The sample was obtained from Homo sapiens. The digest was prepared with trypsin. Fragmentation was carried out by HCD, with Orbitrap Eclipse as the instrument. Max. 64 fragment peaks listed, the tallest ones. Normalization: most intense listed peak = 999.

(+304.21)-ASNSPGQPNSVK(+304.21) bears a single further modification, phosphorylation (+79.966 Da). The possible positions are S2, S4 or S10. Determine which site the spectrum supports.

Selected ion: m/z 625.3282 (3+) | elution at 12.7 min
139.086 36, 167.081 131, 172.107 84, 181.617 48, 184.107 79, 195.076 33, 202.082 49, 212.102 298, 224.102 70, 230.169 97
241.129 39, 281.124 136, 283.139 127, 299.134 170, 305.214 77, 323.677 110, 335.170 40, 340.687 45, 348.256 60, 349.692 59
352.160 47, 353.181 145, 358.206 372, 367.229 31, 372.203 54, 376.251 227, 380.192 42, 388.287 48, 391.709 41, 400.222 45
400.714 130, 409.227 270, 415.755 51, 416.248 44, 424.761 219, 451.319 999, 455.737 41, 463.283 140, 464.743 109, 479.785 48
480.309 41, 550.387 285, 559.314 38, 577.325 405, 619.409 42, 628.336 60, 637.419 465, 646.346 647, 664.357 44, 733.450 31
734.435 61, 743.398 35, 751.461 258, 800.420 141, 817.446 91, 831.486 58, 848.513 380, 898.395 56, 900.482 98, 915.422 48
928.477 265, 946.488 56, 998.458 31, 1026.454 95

The modification lies on S4, hence (+304.21)-ASNS(+79.97)PGQPNSVK(+304.21). The ion evidence from b2+ at 463.283 and b3+ at 577.325 matches a modified S4 and not a modification on S2. Supporting ion data: y3+ at 637.419, y4+ at 751.461 and y5+ at 848.513. Fit: S4, not S10.

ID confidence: almost certain
Ion assignments:
m/z 184.107: int. PN-CO
m/z 202.082: int. SN
m/z 212.102: int. PN
m/z 281.124: int. PNS-H2O
m/z 283.139: int. PGQ
m/z 299.134: int. PNS
m/z 305.214: whole tag
m/z 348.256: a1+
m/z 367.229: y4-H2O++
m/z 376.251: b1+
m/z 380.192: int. PGQP
m/z 415.755: y5-H2O++
m/z 416.248: y5-NH3++
m/z 424.761: y5++
m/z 451.319: y1+
m/z 463.283: b2+
m/z 479.785: y6-H2O++
m/z 550.387: y2+
m/z 559.314: b3-H2O+
m/z 577.325: b3+
m/z 619.409: y3-H2O+
m/z 637.419: y3+
m/z 646.346: b4-H3PO4+
m/z 733.450: y4-H2O+
m/z 734.435: y4-NH3+
m/z 743.398: b5-H3PO4+
m/z 751.461: y4+
m/z 800.420: b6-H3PO4+
m/z 831.486: y5-NH3+
m/z 848.513: y5+
m/z 898.395: b6+
m/z 928.477: b7-H3PO4+
m/z 998.458: a7+
m/z 1026.454: b7+